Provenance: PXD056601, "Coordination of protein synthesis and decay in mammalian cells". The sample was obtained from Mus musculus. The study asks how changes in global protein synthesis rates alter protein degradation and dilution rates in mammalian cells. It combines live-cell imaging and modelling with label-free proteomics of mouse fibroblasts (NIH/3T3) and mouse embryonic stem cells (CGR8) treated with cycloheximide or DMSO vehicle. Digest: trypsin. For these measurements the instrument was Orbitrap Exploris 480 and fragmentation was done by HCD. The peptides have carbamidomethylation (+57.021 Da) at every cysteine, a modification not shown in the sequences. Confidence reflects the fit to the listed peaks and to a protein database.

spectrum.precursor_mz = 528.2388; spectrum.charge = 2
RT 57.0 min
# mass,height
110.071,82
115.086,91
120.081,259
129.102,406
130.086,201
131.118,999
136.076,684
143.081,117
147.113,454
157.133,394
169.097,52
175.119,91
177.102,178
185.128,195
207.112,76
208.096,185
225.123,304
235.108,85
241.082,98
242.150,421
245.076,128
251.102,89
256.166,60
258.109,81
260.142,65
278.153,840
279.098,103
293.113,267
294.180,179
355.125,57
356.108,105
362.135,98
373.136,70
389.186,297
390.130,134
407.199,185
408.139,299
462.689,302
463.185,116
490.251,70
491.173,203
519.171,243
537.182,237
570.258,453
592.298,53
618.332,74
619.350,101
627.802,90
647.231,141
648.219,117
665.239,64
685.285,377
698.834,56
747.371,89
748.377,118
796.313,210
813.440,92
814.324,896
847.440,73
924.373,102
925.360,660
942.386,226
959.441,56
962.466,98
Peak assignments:
147.113	y1
278.153	y2
407.199	y3
570.258	y4
685.285	y5
814.324	y6
942.386	y7
242.150	b2
129.102	y1-H2O
130.086	y1-NH3
260.142	y2-H2O
389.186	y3-H2O
796.313	y6-H2O
924.373	y7-H2O
925.360	y7-NH3
462.689	y7-H2O²⁺
463.185	y7-NH3²⁺
225.123	b2-NH3
245.076	int ED
251.102	int DY-CO
258.109	int QE
279.098	int DY
293.113	int YE
355.125	int QED-H2O
373.136	int QED
390.130	int EDY-H2O
408.139	int EDY
537.182	int EDYE
136.076	immonium Y
ID: LQEDYEMK (99%)
Precursor mass error: -1.0 ppm; Bonds covered: 7 of 7; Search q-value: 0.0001; From protein: R86 (Serpinb9b, Q9DAV6); Position in protein: 274-281; Measured neutral mass: 1054.463 Da